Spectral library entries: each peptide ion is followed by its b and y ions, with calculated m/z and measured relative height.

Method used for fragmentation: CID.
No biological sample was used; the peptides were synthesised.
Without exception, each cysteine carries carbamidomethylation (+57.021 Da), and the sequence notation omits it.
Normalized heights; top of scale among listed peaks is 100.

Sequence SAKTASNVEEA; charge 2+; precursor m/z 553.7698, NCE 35
219.098 6 y2+
287.171 3 b3+
330.669 1 b7++
348.140 8 y3+
380.203 4 b8++
388.219 3 b4+
444.725 17 b9++
447.209 5 y4+
459.256 15 b5+
474.735 2 y9++
509.246 100 b10++
546.288 3 b6+
648.284 8 y6+
660.331 8 b7+
719.321 2 y7+
759.400 31 b8+
820.368 5 y8+
888.442 43 b9+
948.463 3 y9+
1017.485 1 b10+

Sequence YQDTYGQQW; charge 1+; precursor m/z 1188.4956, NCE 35
333.156 1 y2+
407.156 3 b3+
461.214 3 y3+
508.204 2 b4+
518.236 13 y4+
671.267 13 b5+
681.299 21 y5+
728.289 12 b6+
782.347 15 y6+
856.347 49 b7+
897.374 23 y7+
984.406 100 b8+
1025.432 3 y8+

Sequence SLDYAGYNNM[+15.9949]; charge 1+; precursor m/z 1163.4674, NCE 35
394.139 34 y3+
479.214 4 b4+
550.251 12 b5+
557.202 32 y4+
607.272 9 b6+
614.224 100 y5+
685.261 90 y6+
770.336 79 b7+
848.324 77 y7+
884.378 57 b8+
963.351 77 y8+
998.421 76 b9+
1076.435 1 y9+

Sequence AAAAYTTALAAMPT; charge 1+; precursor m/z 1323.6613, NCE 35
721.352 1 b8+
834.436 7 b9+
905.473 17 b10+
976.510 44 b11+
1107.550 100 b12+
1204.603 4 b13+

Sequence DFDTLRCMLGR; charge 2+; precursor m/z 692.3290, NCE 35
232.140 1 y2+
263.103 1 b2+
345.224 1 y3+
453.244 2 y7++
476.265 2 y4+
479.177 2 b4+
503.768 64 y8++
561.281 4 y9++
634.816 100 y10++
636.296 11 y5+
748.362 2 b6+
908.393 1 b7+
1039.434 2 b8+
1152.518 4 b9+
1209.539 4 b10+

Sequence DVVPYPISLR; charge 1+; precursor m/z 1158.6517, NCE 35
411.224 1 b4+
585.372 3 y5+
671.340 1 b6+
845.488 10 y7+
944.556 4 y8+
1043.625 100 y9+

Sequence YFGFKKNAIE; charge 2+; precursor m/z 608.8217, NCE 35
261.145 7 y2+
311.139 35 b2+
351.711 4 y6++
368.160 16 b3+
425.245 3 y7++
443.235 4 b7++
446.225 3 y4+
453.756 80 y8++
478.753 9 b8++
515.229 7 b4+
527.290 59 y9++
535.295 100 b9++
574.320 17 y5+
643.324 3 b5+
702.414 35 y6+
771.419 9 b6+
849.483 9 y7+
885.462 7 b7+
906.504 90 y8+
956.499 23 b8+
1053.573 3 y9+
1069.583 7 b9+

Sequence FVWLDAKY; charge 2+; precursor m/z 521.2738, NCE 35
182.081 34 y1+
247.144 27 b2+
248.624 3 y4++
310.176 3 y2+
381.213 7 y3+
398.205 13 y6++
430.737 19 b7++
433.223 12 b3+
447.740 3 y7++
496.240 16 y4+
546.307 7 b4+
609.324 17 y5+
661.334 6 b5+
732.372 7 b6+
795.404 100 y6+
860.466 43 b7+
894.472 1 y7+

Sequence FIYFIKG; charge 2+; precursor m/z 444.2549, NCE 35
204.134 2 y2+
261.160 32 b2+
317.218 2 y3+
406.739 8 b6++
424.223 5 b3+
464.287 8 y4+
571.292 2 b4+
627.350 100 y5+
684.376 5 b5+
740.434 2 y6+

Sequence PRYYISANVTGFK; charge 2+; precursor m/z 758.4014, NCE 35
254.161 16 b2+
294.181 18 y2+
333.184 2 y6++
351.203 44 y3+
368.703 2 y7++
390.706 3 b6++
412.219 5 y8++
417.224 10 b3+
426.224 4 b7++
452.250 84 y4+
468.761 3 y9++
483.246 22 b8++
532.780 22 b9++
550.293 3 y10++
551.319 27 y5+
580.288 28 b4+
583.304 18 b10++
611.814 34 b11++
631.824 7 y11++
665.362 54 y6+
685.349 31 b12++
693.372 79 b5+
709.875 27 y12++
736.399 55 y7+
780.404 21 b6+
823.431 81 y8+
851.441 46 b7+
936.515 29 y9+
965.484 86 b8+
1064.552 100 b9+
1099.578 27 y10+
1165.600 46 b10+
1222.621 98 b11+
1262.642 60 y11+
1369.690 74 b12+